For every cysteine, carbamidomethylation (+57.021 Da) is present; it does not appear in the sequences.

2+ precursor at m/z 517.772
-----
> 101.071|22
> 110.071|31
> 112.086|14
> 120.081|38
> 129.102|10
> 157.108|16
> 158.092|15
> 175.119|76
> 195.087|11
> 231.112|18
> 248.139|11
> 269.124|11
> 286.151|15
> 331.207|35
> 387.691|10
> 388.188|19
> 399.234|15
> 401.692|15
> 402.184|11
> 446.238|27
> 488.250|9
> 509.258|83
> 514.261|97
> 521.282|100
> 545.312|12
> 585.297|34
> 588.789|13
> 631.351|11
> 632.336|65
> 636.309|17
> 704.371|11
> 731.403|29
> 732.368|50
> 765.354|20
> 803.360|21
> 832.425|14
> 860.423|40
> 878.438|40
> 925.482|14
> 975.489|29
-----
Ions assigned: 175.119 y1 | 521.282 y4 | 636.309 y5 | 765.354 y6 | 878.438 y7 | 399.234 b3 | 514.261 b4 | 585.297 b5 | 732.368 b6 | 860.423 b7 | 157.108 y1-H2O | 158.092 y1-NH3 | 286.151 y2-NH3 | 704.371 a6 | 832.425 a7 | 509.258 parent-NH3²⁺ | 101.071 Imm-Q | 112.086 Imm-R-NH3 | 120.081 Imm-F
Sequence: RIEDAFQR
Confidence in the match: near certain, 99%
Modifications: none | Theoretical neutral mass: 1033.5305 Da

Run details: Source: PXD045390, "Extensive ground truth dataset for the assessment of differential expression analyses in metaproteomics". Proteolysis: trypsin. For these measurements the instrument was Orbitrap Exploris 480 and fragmentation was done by HCD.